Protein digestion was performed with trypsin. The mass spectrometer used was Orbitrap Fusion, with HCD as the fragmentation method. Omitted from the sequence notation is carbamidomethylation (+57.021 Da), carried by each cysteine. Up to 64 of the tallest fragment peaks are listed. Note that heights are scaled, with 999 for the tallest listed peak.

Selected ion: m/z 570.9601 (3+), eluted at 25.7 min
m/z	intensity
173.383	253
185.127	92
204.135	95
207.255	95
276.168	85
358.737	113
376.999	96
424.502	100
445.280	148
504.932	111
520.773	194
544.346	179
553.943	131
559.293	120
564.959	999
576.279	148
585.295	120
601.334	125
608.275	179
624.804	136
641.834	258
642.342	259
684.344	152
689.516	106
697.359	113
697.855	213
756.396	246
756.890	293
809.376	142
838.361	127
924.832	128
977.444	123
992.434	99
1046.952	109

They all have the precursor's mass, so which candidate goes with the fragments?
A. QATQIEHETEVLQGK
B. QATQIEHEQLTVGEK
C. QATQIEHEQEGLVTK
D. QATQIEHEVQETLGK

A = QATQIEHETEVLQGK. Per candidate, the matched b and y ions number 7 for A, 4 for B, 4 for C and 5 for D.

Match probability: 0.99
Identified fragments:
mz,ion
204.135,y2
445.280,y4
520.773,y9 2+
544.346,y5
564.959,precursor-H2O 3+
585.295,y10 2+
624.804,b11-H2O 2+
641.834,y11 2+
642.342,y11 2+ iso1
697.359,y12-NH3 2+
756.396,y13 2+